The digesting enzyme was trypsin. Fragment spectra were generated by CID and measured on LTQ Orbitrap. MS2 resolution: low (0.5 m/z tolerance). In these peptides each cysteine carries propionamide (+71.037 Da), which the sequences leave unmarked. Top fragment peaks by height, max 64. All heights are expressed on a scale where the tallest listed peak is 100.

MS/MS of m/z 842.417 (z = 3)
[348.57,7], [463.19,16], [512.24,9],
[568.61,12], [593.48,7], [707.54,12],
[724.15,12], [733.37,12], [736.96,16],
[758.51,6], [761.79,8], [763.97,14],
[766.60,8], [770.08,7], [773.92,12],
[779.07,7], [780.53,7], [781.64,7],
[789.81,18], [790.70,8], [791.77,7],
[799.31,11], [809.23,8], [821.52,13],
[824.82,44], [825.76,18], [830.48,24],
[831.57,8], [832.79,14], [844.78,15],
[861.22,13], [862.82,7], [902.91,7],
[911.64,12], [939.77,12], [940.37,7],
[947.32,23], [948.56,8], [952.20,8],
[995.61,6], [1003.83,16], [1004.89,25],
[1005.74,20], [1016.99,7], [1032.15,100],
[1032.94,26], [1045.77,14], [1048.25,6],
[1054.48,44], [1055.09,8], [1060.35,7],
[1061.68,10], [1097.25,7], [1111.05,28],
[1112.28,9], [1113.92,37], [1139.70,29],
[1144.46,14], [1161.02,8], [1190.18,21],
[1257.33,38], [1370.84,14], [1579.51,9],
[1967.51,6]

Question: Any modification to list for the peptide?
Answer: None to report.

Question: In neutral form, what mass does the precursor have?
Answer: The neutral mass is 2524.229 Da, from (m/z − 1.00728) × 3.

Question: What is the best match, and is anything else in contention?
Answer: DALYGEDTDRPMTLMDLAVIGTK (confidence 0.99)

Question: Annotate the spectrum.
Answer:
947.32	y(9)
1060.35	y(10)
773.92	y(14) 2+
1003.83	y(18) 2+
1032.15	y(19) 2+
1113.92	y(20) 2+
463.19	b(4)
763.97	b(7)
568.61	b(10) 2+
733.37	b(13) 2+
789.81	b(14) 2+
1004.89	b(18) 2+
1054.48	b(19) 2+
1111.05	b(20) 2+
1139.70	b(21) 2+
1190.18	b(22) 2+
799.31	y(8)-NH3
1144.46	y(11)-NH3
1161.02	y(21)-H2O 2+
724.15	b(13)-H2O 2+
952.20	a(9)
1045.77	b(19)-H2O 2+ or b(19)-NH3 2+

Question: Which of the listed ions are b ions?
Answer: b4, b7, b10, b13, b14, b18, b19, b20, b21 and b22.

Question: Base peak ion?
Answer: You are looking at y(19) 2+ at m/z 1032.15, which corresponds to the last 19 residues (GEDTDRPMTLMDLAVIGTK), charge 2+.

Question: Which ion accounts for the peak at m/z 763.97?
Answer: The ion b(7) accounts for m/z 763.97: the first 7 residues (DALYGED), charge 1+.

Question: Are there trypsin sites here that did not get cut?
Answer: It has none.